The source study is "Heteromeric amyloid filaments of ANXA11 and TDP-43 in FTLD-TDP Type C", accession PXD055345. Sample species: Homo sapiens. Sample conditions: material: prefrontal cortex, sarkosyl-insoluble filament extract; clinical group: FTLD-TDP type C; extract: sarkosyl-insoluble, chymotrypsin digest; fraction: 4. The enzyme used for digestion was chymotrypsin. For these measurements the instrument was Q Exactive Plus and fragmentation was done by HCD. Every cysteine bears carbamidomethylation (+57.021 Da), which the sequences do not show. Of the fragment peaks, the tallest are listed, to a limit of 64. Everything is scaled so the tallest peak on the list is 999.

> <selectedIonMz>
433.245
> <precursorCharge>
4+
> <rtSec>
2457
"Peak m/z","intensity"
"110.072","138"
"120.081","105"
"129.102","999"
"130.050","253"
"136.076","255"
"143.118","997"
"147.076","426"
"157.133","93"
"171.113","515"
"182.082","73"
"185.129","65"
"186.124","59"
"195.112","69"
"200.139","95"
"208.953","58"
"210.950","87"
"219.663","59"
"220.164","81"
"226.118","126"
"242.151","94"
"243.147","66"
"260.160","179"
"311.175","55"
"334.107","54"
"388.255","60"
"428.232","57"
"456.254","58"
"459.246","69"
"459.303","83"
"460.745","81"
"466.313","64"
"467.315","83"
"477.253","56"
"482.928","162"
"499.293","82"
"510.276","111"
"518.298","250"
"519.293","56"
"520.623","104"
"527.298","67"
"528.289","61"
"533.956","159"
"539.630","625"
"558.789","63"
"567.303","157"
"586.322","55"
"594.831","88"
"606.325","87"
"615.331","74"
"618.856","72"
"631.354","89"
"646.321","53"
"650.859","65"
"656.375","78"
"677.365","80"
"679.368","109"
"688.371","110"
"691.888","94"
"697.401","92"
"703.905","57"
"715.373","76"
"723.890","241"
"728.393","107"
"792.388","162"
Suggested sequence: LGLANKNVKDAM[Oxidation]AKIQ (99%)
Chemical formula: C74H132N22O23S | Calculated monoisotopic mass: 1728.9556 Da | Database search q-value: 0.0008 | Source protein: Reticulon-4 (RTN4, Q9NQC3) | Protein positions: 1166-1181 | Termini: one end was not made by the enzyme | Order taken from the database: M12-A13
Fragment matches: 147.08 = y1 +Q, 260.16 = y2 +I, 388.26 = y3 +K, 606.33 = y5 +M[Oxidation]A, 677.37 = y6 +A, 792.39 = y7 +D, 460.75 = y8^2 +K, 510.28 = y9^2 +V, 567.30 = y10^2 +N, 631.35 = y11^2 +K, 688.37 = y12^2 +N, 459.25 = y12^3, 723.89 = y13^2 +A, 482.93 = y13^3, 520.62 = y14^3 +L, 539.63 = y15^3 +G, 171.11 = b2 +LG, 130.05 = y1-NH3, 242.15 = y2-H2O, 728.39 = y7-CH4SO, 558.79 = y10-NH3^2, 656.38 = y12-CH4SO^2, 679.37 = y12-H2O^2, 691.89 = y13-CH4SO^2, 715.37 = y13-NH3^2, 518.30 = b10-H2O^2, 143.12 = a2, 157.13 = int LA-CO, 185.13 = int LA, 200.14 = int AK, 243.15 = int NK, 334.11 = int DAM[Oxidation], 456.25 = int NKNV